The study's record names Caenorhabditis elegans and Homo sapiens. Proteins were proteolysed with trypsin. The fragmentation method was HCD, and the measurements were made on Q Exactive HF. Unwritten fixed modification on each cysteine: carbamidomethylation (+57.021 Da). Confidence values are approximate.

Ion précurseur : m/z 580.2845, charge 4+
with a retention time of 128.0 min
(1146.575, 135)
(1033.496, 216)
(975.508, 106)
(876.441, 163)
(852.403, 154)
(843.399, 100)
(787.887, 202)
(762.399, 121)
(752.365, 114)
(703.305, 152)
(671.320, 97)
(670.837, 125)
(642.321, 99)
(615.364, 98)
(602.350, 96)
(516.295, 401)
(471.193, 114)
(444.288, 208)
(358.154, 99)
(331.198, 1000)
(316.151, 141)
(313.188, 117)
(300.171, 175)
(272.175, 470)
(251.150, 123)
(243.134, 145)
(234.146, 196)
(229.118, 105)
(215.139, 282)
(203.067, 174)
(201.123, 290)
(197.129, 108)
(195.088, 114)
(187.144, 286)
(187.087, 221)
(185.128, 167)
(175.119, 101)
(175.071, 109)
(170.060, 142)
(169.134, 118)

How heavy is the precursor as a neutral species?
Computed: 2317.109 Da. Method: (m/z − 1.00728) × 4.

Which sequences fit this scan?
LWSDLEAYGHLSSYDHLPSK
Reliability: high
Alternative assignments: none

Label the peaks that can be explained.
m/z 175.071: internal SS
m/z 195.088: internal GH
m/z 201.123: internal LS
m/z 203.067: internal SD
m/z 215.139: internal LE-CO
m/z 229.118: internal DL
m/z 234.146: y2
m/z 243.134: internal LE
m/z 251.150: internal HL
m/z 272.175: a2
m/z 300.171: b2
m/z 313.188: y3-H2O
m/z 316.151: internal SDL
m/z 331.198: y3
m/z 358.154: internal YGH
m/z 444.288: y4
m/z 642.321: y11++
m/z 670.837: y12++
m/z 752.365: y13++
m/z 787.887: y14++
m/z 843.399: y15-H2O++
m/z 852.403: y15++
m/z 1033.496: y9
m/z 1146.575: y10